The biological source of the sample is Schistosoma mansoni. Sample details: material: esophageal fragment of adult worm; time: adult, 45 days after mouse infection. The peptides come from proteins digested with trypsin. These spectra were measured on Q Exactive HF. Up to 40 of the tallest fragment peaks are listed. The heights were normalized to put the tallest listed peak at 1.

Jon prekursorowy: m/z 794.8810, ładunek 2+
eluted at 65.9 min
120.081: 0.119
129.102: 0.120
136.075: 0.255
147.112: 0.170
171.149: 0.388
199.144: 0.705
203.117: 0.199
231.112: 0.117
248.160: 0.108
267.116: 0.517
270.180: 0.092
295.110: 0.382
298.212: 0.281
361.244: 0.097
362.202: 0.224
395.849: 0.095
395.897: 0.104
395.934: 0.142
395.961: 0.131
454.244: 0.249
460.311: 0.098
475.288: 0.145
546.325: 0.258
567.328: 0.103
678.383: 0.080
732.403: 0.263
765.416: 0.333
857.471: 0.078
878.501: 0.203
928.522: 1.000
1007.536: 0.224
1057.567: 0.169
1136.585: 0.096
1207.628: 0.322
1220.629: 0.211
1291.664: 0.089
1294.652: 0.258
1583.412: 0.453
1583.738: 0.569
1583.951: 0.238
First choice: M[Oxidation]FSAEEISSMVLTK
Estimated probability: 99%
Also possible: none in contention
PTMs: oxidation on M1
Cleavages seen: 11 of 13
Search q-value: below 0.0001
Neutral mass: 1587.747 Da
Residues whose order the peaks leave open: M1-F2, S9-M10
Labelled peaks: 120.081 [Imm-F], 129.102 [y1-H2O], 147.112 [y1], 231.112 [b2-CH4SO], 248.160 [y2], 267.116 [a2], 295.110 [b2], 361.244 [y3], 460.311 [y4], 678.383 [y6], 765.416 [y7], 878.501 [y8], 1007.536 [y9], 1136.585 [y10], 1207.628 [y11], 1294.652 [y12]
Likely interfering peptide: VVVAYEPVWAIGTGK, charge 2, m/z 794.94; its peaks: 199.144 [b2], 298.212 [b3], 362.202 [y4], 475.288 [y5], 546.325 [y6], 732.403 [y7], 857.471 [b8], 928.522 [y9], 1057.567 [y10], 1220.629 [y11], 1291.664 [y12]